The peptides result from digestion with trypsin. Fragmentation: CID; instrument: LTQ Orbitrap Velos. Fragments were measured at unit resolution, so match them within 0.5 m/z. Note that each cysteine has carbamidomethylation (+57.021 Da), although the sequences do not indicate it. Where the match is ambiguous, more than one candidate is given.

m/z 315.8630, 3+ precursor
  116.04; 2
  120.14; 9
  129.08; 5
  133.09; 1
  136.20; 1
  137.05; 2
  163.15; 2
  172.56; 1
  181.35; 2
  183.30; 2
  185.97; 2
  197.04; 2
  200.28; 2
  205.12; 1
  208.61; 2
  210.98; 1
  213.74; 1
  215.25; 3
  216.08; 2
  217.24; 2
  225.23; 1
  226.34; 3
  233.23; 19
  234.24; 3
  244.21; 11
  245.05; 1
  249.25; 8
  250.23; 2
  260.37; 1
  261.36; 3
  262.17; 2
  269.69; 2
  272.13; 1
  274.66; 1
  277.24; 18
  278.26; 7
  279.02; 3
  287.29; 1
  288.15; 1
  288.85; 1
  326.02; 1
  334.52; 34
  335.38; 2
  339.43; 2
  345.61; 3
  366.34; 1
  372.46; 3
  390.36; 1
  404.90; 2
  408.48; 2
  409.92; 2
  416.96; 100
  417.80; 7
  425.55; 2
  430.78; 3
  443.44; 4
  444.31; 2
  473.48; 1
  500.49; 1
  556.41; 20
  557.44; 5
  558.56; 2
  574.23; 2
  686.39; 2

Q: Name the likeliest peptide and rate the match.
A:
* LFELAKPK, 98%

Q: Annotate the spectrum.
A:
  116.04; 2 ?
  120.14; 9 immonium F
  129.08; 5 y1-H2O
  133.09; 1 ?
  136.20; 1 ?
  137.05; 2 ?
  163.15; 2 ?
  172.56; 1 ?
  181.35; 2 ?
  183.30; 2 ?
  185.97; 2 ?
  197.04; 2 ?
  200.28; 2 ?
  205.12; 1 ?
  208.61; 2 ?
  210.98; 1 ?
  213.74; 1 ?
  215.25; 3 ?
  216.08; 2 ?
  217.24; 2 ?
  225.23; 1 ?
  226.34; 3 ?
  233.23; 19 a2
  234.24; 3 ?
  244.21; 11 y2
  245.05; 1 ?
  249.25; 8 ?
  250.23; 2 ?
  260.37; 1 ?
  261.36; 3 b2
  262.17; 2 ?
  269.69; 2 ?
  272.13; 1 ?
  274.66; 1 ?
  277.24; 18 ?
  278.26; 7 ?
  279.02; 3 ?
  287.29; 1 ?
  288.15; 1 ?
  288.85; 1 ?
  326.02; 1 ?
  334.52; 34 y6-H2O²⁺
  335.38; 2 ?
  339.43; 2 ?
  345.61; 3 ?
  366.34; 1 ?
  372.46; 3 ?
  390.36; 1 ?
  404.90; 2 ?
  408.48; 2 ?
  409.92; 2 ?
  416.96; 100 y7²⁺
  417.80; 7 ?
  425.55; 2 ?
  430.78; 3 ?
  443.44; 4 y4
  444.31; 2 ?
  473.48; 1 ?
  500.49; 1 ?
  556.41; 20 y5
  557.44; 5 y5+i
  558.56; 2 ?
  574.23; 2 b5
  686.39; 2 ?